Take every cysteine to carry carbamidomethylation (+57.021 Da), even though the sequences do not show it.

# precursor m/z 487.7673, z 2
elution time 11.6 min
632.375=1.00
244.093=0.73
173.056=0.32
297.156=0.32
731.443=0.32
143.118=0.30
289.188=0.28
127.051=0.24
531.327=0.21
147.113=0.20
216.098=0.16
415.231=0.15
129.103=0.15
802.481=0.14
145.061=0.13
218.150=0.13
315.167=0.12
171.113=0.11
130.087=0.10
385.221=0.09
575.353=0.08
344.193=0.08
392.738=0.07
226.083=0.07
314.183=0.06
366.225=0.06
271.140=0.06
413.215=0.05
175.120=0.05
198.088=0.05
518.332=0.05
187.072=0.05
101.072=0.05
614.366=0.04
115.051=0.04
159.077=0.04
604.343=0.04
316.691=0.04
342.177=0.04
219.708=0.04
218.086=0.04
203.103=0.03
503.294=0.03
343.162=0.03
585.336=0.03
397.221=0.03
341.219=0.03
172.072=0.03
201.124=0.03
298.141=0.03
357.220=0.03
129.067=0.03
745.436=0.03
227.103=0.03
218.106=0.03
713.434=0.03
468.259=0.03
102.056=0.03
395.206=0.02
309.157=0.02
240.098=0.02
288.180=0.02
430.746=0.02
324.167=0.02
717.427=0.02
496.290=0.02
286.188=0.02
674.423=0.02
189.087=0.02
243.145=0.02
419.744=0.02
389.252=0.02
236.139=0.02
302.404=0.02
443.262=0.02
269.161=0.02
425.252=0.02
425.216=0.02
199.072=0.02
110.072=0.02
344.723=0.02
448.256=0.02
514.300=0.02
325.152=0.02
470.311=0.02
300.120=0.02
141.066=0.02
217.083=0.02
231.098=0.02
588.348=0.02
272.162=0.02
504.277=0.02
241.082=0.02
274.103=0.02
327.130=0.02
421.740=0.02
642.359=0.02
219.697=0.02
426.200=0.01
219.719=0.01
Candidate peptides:
1. GDAVTK[+114.0429]AAK - 0.99
Chemical formula: C40H71N13O15
Theoretical neutral mass: 973.5193 Da
Matched intensity: 72%
Bond coverage: 7 of 8
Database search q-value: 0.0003
Source protein: Proteasome activator complex subunit 1 (PSME1, Q06323)
Neutral mass: 973.520 Da
Peak annotations:
- 129.103: y1-H2O
- 130.087: y1-NH3
- 143.118: internal-AV-CO
- 145.061: a2
- 147.113: y1
- 159.077: internal-DA-CO
- 171.113: internal-AV
- 173.056: b2
- 187.072: internal-DA
- 201.124: y2-NH3
- 216.098: a3
- 218.150: y2
- 226.083: b3-H2O
- 244.093: b3
- 272.162: y3-NH3
- 286.188: internal-K[+114.0429]A-CO
- 289.188: y3
- 314.183: internal-K[+114.0429]A
- 315.167: a4
- 316.691: y5++
- 325.152: b4-H2O
- 343.162: b4
- 344.193: internal-TK[+114.0429]
- 357.220: y6-H2O++
- 366.225: y6++
- 385.221: internal-K[+114.0429]AA
- 392.738: y7-H2O++
- 397.221: internal-TK[+114.0429]A-H2O
- 415.231: internal-TK[+114.0429]A
- 425.252: internal-VTK[+114.0429]-H2O
- 426.200: b5-H2O
- 443.262: internal-VTK[+114.0429]
- 514.300: y4-NH3
- 531.327: y4
- 614.366: y5-H2O
- 632.375: y5
- 713.434: y6-H2O
- 731.443: y6
- 802.481: y7

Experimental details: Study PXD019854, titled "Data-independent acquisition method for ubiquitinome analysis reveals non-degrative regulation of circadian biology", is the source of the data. The sample comes from Homo sapiens. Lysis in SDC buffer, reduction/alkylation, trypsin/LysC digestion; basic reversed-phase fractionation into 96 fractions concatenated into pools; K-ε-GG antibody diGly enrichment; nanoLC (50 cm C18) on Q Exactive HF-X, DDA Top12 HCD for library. Conditions of this sample: strain: U2OS; material: cells; treatment: MG132 (proteasome inhibitor); dose: 10 µM; time: 4 h; medium: DMEM with 10% fetal bovine serum; extract: diGly (K-ε-GG) antibody enrichment; fraction: pool P2. The proteins had been digested by trypsin. The peptide ions were fragmented by HCD.